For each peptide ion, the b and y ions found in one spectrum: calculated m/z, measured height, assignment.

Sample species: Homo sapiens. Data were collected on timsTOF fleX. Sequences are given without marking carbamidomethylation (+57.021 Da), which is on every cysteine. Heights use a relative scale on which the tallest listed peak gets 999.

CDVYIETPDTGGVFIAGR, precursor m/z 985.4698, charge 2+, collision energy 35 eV
276.065	303 (b(2))
303.178	999 (y(3))
375.133	580 (b(3))
416.262	633 (y(4))
538.197	972 (b(4))
563.330	428 (y(5))
651.281	500 (b(5))
662.398	401 (y(6))
719.420	401 (y(7))
776.441	401 (y(8))
780.323	232 (b(6))
877.489	80 (y(9))
881.371	392 (b(7))
1089.569	508 (y(11))
1190.616	375 (y(12))
1194.498	294 (b(10))
1319.659	446 (y(13))
1407.610	223 (b(13))

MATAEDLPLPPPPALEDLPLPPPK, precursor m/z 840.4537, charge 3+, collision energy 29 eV
304.133	344 (b(3))
341.218	607 (y(3))
438.271	661 (y(4))
503.284	742 (y(9)²⁺)
619.239	378 (b(6))
643.871	378 (y(12)²⁺)
648.408	823 (y(6))
692.398	601 (y(13)²⁺)
732.323	391 (b(7))
740.924	61 (y(14)²⁺)
761.492	155 (y(7))
789.451	999 (y(15)²⁺)
829.376	378 (b(8))
845.993	398 (y(16)²⁺)
876.519	358 (y(8))
894.519	513 (y(17)²⁺)
942.460	580 (b(9))
951.061	635 (y(18)²⁺)
1005.562	351 (y(9))
1039.513	668 (b(10))
1073.096	358 (y(20)²⁺)
1108.614	283 (y(21)²⁺)
1118.646	439 (y(10))
1136.566	317 (b(11))
1189.683	135 (y(11))
1286.735	493 (y(12))
1383.788	297 (y(13))

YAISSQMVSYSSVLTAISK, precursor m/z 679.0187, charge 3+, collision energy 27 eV
348.192	874 (b(3))
844.432	999 (y(16)²⁺)
880.423	465 (b(8))
900.974	908 (y(17)²⁺)

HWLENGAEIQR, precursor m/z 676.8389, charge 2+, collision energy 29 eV
324.146	999 (b(2))
437.230	715 (b(3))
566.272	693 (b(4))
616.341	318 (y(5))
916.448	749 (y(8))
1029.532	874 (y(9))
1215.612	659 (y(10))

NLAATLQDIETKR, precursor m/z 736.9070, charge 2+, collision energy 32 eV
228.134	999 (b(2))
299.171	480 (b(3))
370.208	666 (b(4))
471.256	273 (b(5))
533.304	340 (y(4))
584.340	420 (b(6))
646.388	360 (y(5))
761.415	353 (y(6))
889.474	393 (y(7))
940.510	360 (b(9))
1002.558	340 (y(8))
1103.605	699 (y(9))
1174.643	127 (y(10))
1245.680	133 (y(11))

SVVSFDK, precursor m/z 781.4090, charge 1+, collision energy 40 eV
286.176	693 (b(3))
373.208	724 (b(4))
409.208	438 (y(3))
496.240	714 (y(4))
595.309	958 (y(5))
635.304	999 (b(6))
694.377	398 (y(6))

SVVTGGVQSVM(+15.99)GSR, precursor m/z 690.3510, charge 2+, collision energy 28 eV
286.176	400 (b(3))
319.172	419 (y(3))
387.224	792 (b(4))
444.245	253 (b(5))
466.208	428 (y(4))
501.267	230 (b(6))
565.276	999 (y(5))
600.335	847 (b(7))
652.308	354 (y(6))
728.394	322 (b(8))
780.367	801 (y(7))
815.426	299 (b(9))
879.435	41 (y(8))
914.494	354 (b(10))
936.457	470 (y(9))
993.478	373 (y(10))
1061.530	189 (b(11))
1094.526	599 (y(11))
1193.594	262 (y(12))

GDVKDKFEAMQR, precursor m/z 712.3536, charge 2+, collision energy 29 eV
505.255	928 (y(4))
515.246	714 (b(5))
634.298	942 (y(5))
643.341	342 (b(6))
781.366	371 (y(6))
790.409	999 (b(7))
909.461	143 (y(7))
919.452	799 (b(8))
1024.488	614 (y(8))